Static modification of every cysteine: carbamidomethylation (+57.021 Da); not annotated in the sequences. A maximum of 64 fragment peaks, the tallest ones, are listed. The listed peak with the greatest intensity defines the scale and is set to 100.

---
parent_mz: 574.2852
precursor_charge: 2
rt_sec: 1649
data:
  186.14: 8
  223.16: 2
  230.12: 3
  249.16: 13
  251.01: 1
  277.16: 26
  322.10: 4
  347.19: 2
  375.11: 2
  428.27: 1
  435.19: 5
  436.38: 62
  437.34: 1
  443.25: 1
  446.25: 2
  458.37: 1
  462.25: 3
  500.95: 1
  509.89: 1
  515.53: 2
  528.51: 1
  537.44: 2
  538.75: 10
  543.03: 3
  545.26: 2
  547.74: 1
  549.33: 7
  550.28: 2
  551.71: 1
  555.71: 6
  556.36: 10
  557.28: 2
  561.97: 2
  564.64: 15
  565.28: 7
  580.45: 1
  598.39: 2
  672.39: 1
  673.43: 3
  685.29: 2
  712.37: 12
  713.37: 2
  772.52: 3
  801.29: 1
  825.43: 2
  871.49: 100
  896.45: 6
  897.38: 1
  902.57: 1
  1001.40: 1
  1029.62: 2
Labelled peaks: 249.16 (a2), 277.16 (b2), 347.19 (y3), 436.38 (y8++), 565.28 (p-H2O++), 871.49 (y8)
Call: FEPDNVVAEK
Probability: 0.99
Share of listed intensity explained: 59%; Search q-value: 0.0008; Precursor neutral mass: 1146.556 Da

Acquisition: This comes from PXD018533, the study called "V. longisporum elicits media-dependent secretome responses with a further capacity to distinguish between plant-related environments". Biological source: Verticillium longisporum. Experimental condition: strain: Vl43; material: culture supernatant (exoproteome); medium: simulated xylem medium; time: 4 days in test medium after 4 days pre-culture. Digestion was done with trypsin. These are CID spectra acquired on LTQ Orbitrap Velos. Expect fragment mass errors of up to 0.5 m/z.